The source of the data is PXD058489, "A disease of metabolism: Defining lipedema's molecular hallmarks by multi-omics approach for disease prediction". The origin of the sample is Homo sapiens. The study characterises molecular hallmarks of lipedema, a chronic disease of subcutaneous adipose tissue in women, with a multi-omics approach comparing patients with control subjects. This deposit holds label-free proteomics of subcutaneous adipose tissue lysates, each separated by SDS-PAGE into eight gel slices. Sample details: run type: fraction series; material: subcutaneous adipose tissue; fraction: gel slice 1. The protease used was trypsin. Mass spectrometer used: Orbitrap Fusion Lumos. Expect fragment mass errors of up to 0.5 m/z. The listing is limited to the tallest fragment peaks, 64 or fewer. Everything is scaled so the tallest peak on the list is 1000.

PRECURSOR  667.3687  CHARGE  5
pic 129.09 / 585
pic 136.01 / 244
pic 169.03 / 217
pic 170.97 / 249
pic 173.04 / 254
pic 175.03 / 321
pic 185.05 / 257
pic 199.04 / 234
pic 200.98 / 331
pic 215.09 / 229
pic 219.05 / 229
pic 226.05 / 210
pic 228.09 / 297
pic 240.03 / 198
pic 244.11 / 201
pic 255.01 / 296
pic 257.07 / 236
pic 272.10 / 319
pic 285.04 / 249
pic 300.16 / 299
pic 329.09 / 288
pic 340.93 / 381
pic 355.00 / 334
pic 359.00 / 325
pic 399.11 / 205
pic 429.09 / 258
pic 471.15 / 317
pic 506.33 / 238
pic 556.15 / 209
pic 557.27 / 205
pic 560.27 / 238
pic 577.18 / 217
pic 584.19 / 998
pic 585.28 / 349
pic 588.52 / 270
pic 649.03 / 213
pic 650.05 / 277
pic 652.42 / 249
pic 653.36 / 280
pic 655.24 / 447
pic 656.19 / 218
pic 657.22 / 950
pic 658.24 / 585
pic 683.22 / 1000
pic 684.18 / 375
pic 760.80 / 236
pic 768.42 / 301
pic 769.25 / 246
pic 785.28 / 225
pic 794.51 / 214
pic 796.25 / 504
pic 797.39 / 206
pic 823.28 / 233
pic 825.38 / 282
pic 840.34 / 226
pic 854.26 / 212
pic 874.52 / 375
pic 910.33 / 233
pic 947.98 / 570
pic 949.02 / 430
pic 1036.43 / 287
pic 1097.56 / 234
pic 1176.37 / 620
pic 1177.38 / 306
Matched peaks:
y1: 175.03
y5: 560.27
y6: 657.22
y6²⁺: 329.09
y7: 785.28
y10: 1176.37
y13²⁺: 760.80
y14²⁺: 825.38
y15²⁺: 874.52
y16²⁺: 947.98
y19²⁺: 1097.56
b4: 471.15
b5: 584.19
b6: 683.22
b7: 796.25
b8: 910.33
b9²⁺: 506.33
y2-NH3: 257.07
a1: 129.09
Y immonium: 136.01
b5 M+1: 585.28
b6 M+1: 684.18
b7 M+1: 797.39
y10 M+1: 1177.38
Best hit: RNTVLVLNTQSLVFVQTDKPMYKPGQTVR
ID confidence: secure, 99%
Modifications: none
Formula: C148H246N42O43S
Monoisotopic mass: 3331.8075 Da
Error: -0.1 ppm
Matched intensity: 48%
Backbone bonds with an ion: 16 of 28
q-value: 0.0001
Precursor neutral mass: 3331.807 Da
Order not shown by the fragments: R1-V4, S11-V13, T17-K19, P20-Y22, G25-V28